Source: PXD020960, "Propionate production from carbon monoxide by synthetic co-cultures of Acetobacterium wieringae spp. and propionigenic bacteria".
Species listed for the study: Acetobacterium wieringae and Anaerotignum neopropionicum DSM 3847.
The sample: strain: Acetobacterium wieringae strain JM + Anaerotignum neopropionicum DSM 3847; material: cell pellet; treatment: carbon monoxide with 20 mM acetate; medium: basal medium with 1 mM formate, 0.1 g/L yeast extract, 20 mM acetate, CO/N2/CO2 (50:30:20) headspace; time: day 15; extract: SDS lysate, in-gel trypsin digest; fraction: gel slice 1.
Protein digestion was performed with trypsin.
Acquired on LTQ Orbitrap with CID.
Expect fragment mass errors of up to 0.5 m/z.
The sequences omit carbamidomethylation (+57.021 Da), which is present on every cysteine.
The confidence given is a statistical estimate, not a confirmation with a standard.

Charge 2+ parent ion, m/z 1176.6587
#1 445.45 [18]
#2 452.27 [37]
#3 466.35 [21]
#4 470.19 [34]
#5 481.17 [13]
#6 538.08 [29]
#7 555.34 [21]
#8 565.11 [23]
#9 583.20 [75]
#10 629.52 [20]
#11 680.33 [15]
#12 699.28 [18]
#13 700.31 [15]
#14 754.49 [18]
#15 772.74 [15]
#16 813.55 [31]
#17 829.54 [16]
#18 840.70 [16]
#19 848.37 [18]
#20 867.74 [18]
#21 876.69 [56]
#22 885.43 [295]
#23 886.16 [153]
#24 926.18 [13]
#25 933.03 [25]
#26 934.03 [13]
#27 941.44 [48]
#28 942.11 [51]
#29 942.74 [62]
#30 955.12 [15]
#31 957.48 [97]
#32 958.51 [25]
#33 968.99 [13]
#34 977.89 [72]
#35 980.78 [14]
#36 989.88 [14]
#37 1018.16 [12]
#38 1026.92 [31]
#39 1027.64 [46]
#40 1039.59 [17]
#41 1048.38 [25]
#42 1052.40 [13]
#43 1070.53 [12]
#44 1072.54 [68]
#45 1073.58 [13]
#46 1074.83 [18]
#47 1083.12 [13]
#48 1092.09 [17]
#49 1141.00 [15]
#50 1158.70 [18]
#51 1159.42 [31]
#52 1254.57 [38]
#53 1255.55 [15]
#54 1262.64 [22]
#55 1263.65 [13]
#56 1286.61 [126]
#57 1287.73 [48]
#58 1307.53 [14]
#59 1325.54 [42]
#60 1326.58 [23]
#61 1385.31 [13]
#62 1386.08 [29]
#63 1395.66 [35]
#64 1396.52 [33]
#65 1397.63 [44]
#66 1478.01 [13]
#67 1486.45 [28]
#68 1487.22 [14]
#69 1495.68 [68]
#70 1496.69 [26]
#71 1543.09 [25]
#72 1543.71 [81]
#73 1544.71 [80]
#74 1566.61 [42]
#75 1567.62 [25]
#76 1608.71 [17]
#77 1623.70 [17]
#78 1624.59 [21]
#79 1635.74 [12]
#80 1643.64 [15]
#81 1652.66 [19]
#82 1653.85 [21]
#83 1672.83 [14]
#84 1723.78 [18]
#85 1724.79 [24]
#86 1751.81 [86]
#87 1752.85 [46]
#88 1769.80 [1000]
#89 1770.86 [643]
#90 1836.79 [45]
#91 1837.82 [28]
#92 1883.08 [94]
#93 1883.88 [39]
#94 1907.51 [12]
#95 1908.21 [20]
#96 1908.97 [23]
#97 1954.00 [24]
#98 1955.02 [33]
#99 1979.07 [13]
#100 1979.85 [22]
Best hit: GLEVALPEGTVTLDKEALAAVAGK
How sure: very high, 99%
Modified residues: none
Precursor mass error: +3.4 ppm
Intensity explained: 66%
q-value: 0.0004
Neutral mass: 2351.303 Da
Residues whose order the peaks leave open: G1-E3, P7-E8, G9-V11, T12-L13, K15-A17, A19-K24
Fragment annotation: 452.27 = b5-H2O, 470.19 = b5, 555.34 = a6, 565.11 = b6-H2O, 583.20 = b6, 885.43 = y18^2, 942.11 = y19^2, 957.48 = y10, 958.51 = y10 M+1, 1026.92 = y21^2, 1048.38 = b11-H2O, 1072.54 = y11, 1073.58 = y11 M+1, 1262.64 = b13-H2O, 1263.65 = b13-H2O M+1, 1286.61 = y13, 1287.73 = y13 M+1, 1395.66 = b14, 1396.52 = b14 M+1, 1495.68 = a15, 1543.71 = y16, 1544.71 = y16 M+1, 1723.78 = b17, 1724.79 = b17 M+1, 1751.81 = y18-H2O, 1769.80 = y18, 1770.86 = y18 M+1, 1836.79 = b18, 1837.82 = b18 M+1, 1883.08 = y19, 1954.00 = y20, 1955.02 = y20 M+1